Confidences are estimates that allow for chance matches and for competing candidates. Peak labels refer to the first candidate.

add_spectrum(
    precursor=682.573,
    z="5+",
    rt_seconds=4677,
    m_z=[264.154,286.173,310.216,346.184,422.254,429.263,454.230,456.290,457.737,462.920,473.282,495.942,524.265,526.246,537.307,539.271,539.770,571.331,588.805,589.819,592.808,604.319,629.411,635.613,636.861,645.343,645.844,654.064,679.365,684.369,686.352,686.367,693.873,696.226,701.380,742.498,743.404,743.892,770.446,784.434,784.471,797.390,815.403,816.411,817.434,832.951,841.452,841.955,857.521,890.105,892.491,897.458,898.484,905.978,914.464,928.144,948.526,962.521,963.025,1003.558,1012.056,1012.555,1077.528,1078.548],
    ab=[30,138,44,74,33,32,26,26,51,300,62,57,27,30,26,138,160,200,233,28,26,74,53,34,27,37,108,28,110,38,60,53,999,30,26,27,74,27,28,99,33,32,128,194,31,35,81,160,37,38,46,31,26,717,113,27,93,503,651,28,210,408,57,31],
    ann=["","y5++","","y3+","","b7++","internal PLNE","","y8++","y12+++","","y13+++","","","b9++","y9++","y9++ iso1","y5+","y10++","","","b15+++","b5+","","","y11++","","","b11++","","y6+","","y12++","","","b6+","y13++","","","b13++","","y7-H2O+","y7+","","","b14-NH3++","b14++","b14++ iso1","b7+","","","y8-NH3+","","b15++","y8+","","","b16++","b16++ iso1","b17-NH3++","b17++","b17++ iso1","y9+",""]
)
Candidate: FRIVLLDESFHPLNELVPLVYVEDPKGNR
Assignment confidence: very high, 99%
Other contenders: none
Modifications: none
Chemical formula: C158H246N40O44
Monoisotopic mass: 3407.8242 Da
Intensity explained: 83%
Cleavages seen: 18 of 28
Source protein: Alpha-2-macroglobulin (A2M, Q7SIH1)
Organism: Bos taurus
Measured neutral mass: 3407.829 Da
Residues the ladder does not order: F1-L5, E8-S9, F10-H11, P12-L13, P25-K26, G27-R29

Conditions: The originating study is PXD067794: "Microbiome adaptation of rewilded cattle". Material from Bos taurus was analysed. The sample: material: feces; setting: rewilded free-ranging herd, forest and coastal foraging; extract: microbial cell protein, in-gel tryptic digest. Enzyme used for proteolysis: trypsin. Measurements were performed with timsTOF Pro as the instrument.